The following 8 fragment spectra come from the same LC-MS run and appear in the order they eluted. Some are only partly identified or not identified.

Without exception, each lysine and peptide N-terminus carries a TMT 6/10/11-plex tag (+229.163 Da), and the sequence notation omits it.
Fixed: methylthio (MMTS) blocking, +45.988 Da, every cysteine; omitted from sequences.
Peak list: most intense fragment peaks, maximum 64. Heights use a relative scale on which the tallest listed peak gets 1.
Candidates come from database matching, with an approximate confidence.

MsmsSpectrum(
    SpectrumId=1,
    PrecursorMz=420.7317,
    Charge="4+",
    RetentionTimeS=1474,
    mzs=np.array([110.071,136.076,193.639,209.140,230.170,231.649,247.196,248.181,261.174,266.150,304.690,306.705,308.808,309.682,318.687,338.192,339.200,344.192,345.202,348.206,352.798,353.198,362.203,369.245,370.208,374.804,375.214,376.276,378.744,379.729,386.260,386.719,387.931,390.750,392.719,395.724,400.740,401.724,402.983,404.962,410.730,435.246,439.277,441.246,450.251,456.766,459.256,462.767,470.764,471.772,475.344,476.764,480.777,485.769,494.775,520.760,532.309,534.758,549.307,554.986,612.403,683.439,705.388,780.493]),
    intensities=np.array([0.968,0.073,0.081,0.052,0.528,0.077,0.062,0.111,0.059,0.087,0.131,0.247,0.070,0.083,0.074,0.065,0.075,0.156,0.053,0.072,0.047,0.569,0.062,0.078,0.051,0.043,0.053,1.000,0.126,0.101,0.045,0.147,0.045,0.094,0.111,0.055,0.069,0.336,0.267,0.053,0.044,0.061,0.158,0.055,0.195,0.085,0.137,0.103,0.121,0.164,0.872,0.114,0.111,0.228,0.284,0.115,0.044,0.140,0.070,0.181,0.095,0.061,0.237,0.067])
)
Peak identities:
- 376.28: y1
- 110.07: imm H
- 475.34: y2
- 353.20: b4-H3PO4^2
- 230.17: cleaved tag
- 401.72: b5-H3PO4^2
- 306.71: y3^2
- 705.39: b4-H3PO4
- 485.77: b7-H3PO4^2
- 450.25: b6-H3PO4^2
- 439.28: y6^2
- 534.76: b7^2
- 612.40: y3
- 390.75: y5^2
- 266.15: PPA internal
- 309.68: b3-H2O^2
- 193.64: b1^2
- 318.69: b3^2
- 136.08: imm Y
- 780.49: y5
- 683.44: y4
- 532.31: b2-NH3
Suggested sequence: RYSS(ph)PPAHVK, 0.80; RYS(ph)SPPAHVK, 0.15
Observed mass: 1678.898 Da

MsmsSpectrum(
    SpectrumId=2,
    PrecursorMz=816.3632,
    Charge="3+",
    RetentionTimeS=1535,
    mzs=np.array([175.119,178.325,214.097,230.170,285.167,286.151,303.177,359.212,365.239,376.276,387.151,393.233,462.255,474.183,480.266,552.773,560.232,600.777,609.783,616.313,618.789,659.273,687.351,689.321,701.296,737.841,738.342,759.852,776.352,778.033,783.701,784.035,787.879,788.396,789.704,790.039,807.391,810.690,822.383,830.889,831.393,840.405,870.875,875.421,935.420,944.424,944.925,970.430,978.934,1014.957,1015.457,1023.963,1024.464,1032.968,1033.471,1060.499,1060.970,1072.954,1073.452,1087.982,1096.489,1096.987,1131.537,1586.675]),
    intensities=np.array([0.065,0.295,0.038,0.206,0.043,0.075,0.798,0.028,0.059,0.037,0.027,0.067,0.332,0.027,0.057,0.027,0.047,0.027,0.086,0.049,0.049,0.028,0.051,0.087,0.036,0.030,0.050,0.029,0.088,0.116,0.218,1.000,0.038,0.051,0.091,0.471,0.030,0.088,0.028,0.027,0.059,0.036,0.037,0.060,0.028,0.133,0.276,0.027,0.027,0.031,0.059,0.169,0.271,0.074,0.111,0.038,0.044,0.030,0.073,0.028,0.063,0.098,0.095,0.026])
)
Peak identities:
- 303.18: y2
- 462.26: b2-H3PO4
- 944.93: y18^2 isotope
- 1024.46: b18-H3PO4^2 isotope
- 783.70: p-H3PO4^3
- 230.17: cleaved tag
- 1023.96: b18-H3PO4^2
- 944.42: y18^2
- 1131.54: y11
- 776.35: y7
- 810.69: p-NH3^3
- 689.32: y6
- 609.78: b9-H3PO4^2
- 286.15: y2-NH3
- 1073.45: b18^2 isotope
- 393.23: b1
- 175.12: y1
- 875.42: y8
- 365.24: a1
- 738.34: b12-H3PO4^2 isotope
- 560.23: b2
- 285.17: y2-H2O
- 1060.50: y10
- 870.88: b14-H2O^2
- 737.84: b12-H3PO4^2
- 1072.95: b18^2
- 935.42: y18-H2O^2
- 830.89: b14-H3PO4^2
- 387.15: PSSD internal
- 978.93: y19-H3PO4^2
Suggested sequence: YS(ph)PSGERDDAGQVSPSSDQR, 0.95
Modifications: phosphorylation on S2
Molecular formula: C93[13C]4H153N29[15N]O42P
Intensity explained: 53%
Backbone bonds with an ion: 9 of 19
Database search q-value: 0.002
Observed mass: 2446.068 Da

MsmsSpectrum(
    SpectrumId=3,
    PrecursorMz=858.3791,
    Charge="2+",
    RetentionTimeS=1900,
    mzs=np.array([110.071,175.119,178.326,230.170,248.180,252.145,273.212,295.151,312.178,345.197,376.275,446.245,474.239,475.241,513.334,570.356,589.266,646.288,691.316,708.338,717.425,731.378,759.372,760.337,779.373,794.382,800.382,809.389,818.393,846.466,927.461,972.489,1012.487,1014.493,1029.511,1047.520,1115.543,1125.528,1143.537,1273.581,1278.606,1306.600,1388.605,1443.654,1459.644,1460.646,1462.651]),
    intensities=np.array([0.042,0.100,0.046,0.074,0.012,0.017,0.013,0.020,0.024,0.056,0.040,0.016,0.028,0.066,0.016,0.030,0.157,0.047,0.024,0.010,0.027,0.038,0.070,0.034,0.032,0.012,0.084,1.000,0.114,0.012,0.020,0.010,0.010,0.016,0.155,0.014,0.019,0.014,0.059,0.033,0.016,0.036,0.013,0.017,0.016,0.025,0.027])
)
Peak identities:
- 809.39: p-H3PO4^2
- 589.27: b3
- 1029.51: y9-H3PO4
- 175.12: y1
- 230.17: cleaved tag
- 759.37: b5
- 475.24: y3
- 1143.54: b9-H3PO4
- 345.20: b1
- 646.29: b4
- 110.07: imm H
- 731.38: a5
- 1306.60: b10-H3PO4
- 760.34: y6-H3PO4
- 1273.58: y11-H3PO4
- 474.24: b2
- 312.18: y2
- 691.32: y5
- 295.15: y2-NH3
- 927.46: b7-H3PO4
- 1443.65: b11-H3PO4
- 446.25: a2
- 1014.49: b8-H3PO4
- 972.49: y8-H3PO4
Suggested sequence: DEDGIVS(ph)SEYHR, 0.98
Modifications: phosphorylation on S7
Molecular formula: C66[13C]4H108N18[15N]O29P
Intensity explained: 78%
Backbone bonds with an ion: 9 of 11
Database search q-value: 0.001
Observed mass: 1714.744 Da

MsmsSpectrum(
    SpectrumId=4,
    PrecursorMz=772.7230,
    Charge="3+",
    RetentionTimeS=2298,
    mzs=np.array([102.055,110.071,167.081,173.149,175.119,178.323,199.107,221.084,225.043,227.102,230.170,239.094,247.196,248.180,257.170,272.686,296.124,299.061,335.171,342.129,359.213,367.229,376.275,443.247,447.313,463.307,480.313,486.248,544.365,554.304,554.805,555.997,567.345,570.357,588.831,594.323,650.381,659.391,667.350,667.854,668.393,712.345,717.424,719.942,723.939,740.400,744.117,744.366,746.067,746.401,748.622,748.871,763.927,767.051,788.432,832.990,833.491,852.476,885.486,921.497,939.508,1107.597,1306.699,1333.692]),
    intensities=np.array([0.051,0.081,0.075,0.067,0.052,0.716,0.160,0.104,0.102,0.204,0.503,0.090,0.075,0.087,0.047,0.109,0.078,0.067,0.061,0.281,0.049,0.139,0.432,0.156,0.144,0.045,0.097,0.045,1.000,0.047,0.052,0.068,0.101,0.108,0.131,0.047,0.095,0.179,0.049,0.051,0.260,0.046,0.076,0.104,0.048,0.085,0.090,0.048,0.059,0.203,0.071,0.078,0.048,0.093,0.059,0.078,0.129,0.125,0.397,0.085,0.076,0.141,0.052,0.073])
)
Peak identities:
- 544.37: y3
- 230.17: cleaved tag
- 376.28: y1
- 885.49: y6
- 342.13: PQ(deam)D internal
- 668.39: b4
- 227.10: PE internal
- 659.39: y4
- 199.11: TP internal
- 443.25: y6^2
- 447.31: y2
- 1107.60: b9-H3PO4
- 367.23: b1
- 852.48: b6
- 272.69: y3^2
- 567.35: b3
- 480.31: b2
- 650.38: b4-H2O
- 767.05: p-NH3^3
- 921.50: b7-H2O
- 110.07: imm H
- 939.51: b7
- 1333.69: b11-H3PO4
- 788.43: y5
- 554.81: b9-H3PO4^2 isotope
- 667.85: b11-H3PO4^2 isotope
- 102.06: imm E
- 667.35: b11-H3PO4^2
- 554.30: b9-H3PO4^2
Suggested sequence: HLSTPSSVS(ph)PEPQ(deam)DPAK, 0.90
Modifications: phosphorylation on S9 and deamidation on Q13
Molecular formula: C92[13C]8H161N22[15N]2O36P
Intensity explained: 61%
Backbone bonds with an ion: 12 of 16
Observed mass: 2315.147 Da

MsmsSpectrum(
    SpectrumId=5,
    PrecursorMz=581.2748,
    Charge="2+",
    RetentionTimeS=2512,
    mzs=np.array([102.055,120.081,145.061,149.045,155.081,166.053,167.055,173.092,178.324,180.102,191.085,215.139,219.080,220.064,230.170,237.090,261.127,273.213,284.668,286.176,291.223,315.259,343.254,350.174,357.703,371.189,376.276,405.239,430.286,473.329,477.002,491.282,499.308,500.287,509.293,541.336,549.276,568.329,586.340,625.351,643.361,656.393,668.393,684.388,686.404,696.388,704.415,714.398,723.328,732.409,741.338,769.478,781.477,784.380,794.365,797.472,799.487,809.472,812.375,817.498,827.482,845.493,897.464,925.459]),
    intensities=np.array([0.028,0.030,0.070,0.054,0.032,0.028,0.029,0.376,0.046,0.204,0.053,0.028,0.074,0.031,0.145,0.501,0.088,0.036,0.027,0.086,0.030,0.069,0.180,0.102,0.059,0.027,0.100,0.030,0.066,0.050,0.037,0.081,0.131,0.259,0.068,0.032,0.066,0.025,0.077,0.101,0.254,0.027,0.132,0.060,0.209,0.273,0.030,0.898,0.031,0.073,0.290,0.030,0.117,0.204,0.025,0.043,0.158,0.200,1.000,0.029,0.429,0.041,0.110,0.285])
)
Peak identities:
- 812.38: b6
- 714.40: b6-H3PO4
- 237.09: y2
- 827.48: b7-H3PO4
- 173.09: y2-CH4SO
- 741.34: b5
- 925.46: b7
- 643.36: b5-H3PO4
- 784.38: a6
- 343.25: b1
- 230.17: cleaved tag
- 499.31: b3-H3PO4
- 897.46: a7
- 350.17: y3
- 261.13: LM(ox) internal
- 286.18: y3-CH4SO
- 586.34: b4-H3PO4
- 219.08: y2-H2O
- 145.06: SG internal
- 315.26: a1
- 430.29: b2
- 549.28: p-CH4SO^2
- 723.33: b5-H2O
- 794.37: b6-H2O
Suggested sequence: ISS(ph)SGALM(ox)A, 0.90; ISSS(ph)GALM(ox)A, 0.10
Modifications: phosphorylation on S3 and oxidation on M8
Molecular formula: C42[13C]4H82N10[15N]O19PS
Intensity explained: 65%
Backbone bonds with an ion: 5 of 8
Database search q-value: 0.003
Observed mass: 1160.535 Da

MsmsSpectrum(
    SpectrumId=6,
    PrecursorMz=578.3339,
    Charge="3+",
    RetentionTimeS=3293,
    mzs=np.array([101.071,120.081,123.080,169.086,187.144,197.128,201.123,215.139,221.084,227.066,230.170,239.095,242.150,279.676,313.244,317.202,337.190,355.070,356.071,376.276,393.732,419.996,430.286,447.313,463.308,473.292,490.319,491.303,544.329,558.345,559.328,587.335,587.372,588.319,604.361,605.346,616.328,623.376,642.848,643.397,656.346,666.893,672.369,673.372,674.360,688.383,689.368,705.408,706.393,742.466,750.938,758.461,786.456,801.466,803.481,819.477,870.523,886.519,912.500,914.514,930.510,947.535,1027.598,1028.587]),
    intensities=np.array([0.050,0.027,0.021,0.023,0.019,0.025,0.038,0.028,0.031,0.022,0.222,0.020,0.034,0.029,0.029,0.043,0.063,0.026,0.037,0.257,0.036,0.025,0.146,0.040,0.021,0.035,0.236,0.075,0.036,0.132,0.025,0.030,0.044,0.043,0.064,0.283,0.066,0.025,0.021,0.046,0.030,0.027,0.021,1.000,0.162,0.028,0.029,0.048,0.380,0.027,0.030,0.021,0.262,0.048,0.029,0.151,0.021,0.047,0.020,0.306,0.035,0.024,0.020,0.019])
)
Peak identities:
- 673.37: b4
- 706.39: y4
- 914.51: b6
- 605.35: y3
- 786.46: b5
- 376.28: y1
- 490.32: y2
- 230.17: cleaved tag
- 819.48: y5
- 430.29: b2
- 558.35: b3
- 101.07: imm Q
- 801.47: y5-H2O
- 886.52: a6
- 317.20: b1
- 473.29: y2-NH3
- 930.51: y6-NH3
- 242.15: LQ internal
- 587.34: y3-H2O
- 656.35: b4-NH3
- 689.37: y4-NH3
- 215.14: LT internal
- 688.38: y4-H2O
- 197.13: LT-H2O internal
- 947.54: y6
- 758.46: a5
- 1027.60: b7
- 187.14: LT-CO internal
Suggested sequence: SLQDLQLTN(deam)NK, 0.60; SLQDLQLTNN(deam)K, 0.30
Observed mass: 1731.980 Da

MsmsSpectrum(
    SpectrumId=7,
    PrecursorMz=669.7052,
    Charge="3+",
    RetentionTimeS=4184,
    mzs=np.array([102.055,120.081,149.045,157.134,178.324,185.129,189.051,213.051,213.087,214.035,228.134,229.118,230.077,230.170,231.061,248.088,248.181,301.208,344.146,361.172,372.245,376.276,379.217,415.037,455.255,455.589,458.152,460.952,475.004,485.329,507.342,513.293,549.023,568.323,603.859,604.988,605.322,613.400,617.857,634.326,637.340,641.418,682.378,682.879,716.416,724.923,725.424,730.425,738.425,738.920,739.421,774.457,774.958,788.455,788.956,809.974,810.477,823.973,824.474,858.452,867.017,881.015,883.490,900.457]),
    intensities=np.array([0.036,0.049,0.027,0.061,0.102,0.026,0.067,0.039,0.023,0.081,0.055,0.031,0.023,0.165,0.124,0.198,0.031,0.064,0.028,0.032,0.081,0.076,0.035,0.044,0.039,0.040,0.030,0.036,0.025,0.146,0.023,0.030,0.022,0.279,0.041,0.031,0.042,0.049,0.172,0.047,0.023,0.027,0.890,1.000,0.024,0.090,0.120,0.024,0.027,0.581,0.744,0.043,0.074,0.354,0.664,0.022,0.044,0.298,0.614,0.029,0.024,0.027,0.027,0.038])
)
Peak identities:
- 682.88: b9^2 isotope
- 682.38: b9^2
- 739.42: b10^2 isotope
- 788.96: b11^2 isotope
- 738.92: b10^2
- 788.46: b11^2
- 823.97: b12^2
- 568.32: b7^2
- 248.09: y2
- 617.86: b8^2
- 230.17: cleaved tag
- 485.33: b3
- 231.06: y2-NH3
- 372.25: b2
- 301.21: b1
- 634.33: b4
- 102.06: imm E
- 361.17: y3
- 344.15: y3-NH3
- 230.08: y2-H2O
Suggested sequence: AAICSGKVEIVAIND, 0.99
Modifications: only the fixed ones
Molecular formula: C81[13C]8H153N19[15N]2O26S2
Intensity explained: 71%
Backbone bonds with an ion: 11 of 14
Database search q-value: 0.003
Observed mass: 2006.094 Da

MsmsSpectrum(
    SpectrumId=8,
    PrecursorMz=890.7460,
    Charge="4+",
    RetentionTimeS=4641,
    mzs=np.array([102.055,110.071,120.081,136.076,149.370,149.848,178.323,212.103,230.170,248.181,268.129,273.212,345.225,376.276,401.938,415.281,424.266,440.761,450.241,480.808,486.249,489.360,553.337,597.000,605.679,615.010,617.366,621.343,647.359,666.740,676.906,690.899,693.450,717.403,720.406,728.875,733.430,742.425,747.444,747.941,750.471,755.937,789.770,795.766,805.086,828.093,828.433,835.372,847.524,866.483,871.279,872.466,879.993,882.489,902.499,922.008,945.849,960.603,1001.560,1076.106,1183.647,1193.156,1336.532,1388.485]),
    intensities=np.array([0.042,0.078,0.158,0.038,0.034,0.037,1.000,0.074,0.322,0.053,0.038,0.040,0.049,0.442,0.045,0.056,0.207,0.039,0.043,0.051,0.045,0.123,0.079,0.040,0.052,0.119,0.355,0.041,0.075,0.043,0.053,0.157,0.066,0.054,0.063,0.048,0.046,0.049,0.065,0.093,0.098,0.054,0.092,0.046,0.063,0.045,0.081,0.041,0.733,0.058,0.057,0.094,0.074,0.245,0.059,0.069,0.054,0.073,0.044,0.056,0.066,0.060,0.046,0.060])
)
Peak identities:
- 847.52: y6
- 376.28: y1
- 230.17: cleaved tag
- 882.49: b12-H3PO4^2
- 424.27: y6^2
- 120.08: imm F
- 489.36: y2
- 750.47: y5
- 872.47: b5
- 212.10: PGG internal
- 960.60: y7
- 693.45: y4
- 805.09: b17^3
- 755.94: b9^2
- 480.81: y7^2
- 102.06: imm E
Suggested sequence: IREEDKSPPPSS(ph)PPPLFSVIPGGFIK picked at isotope +1, 0.70; IREEDKSPPPS(ph)SPPPLFSVIPGGFIK picked at isotope +1, 0.15; IREEDKS(ph)PPPSSPPPLFSVIPGGFIK picked at isotope +1, 0.05
Observed mass: 3558.955 Da (M+1 peak)

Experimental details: The sample derives from Mus musculus. Conditions of this sample: strain: C57BL/6J; material: quadriceps muscle; extract: TiO2 phosphopeptide enrichment (acetyl-lysine flow-through); sex: male; mixed groups: young, aged, aged + Corylin, pooled reference. The protease here was trypsin. Spectra from Orbitrap Fusion Lumos.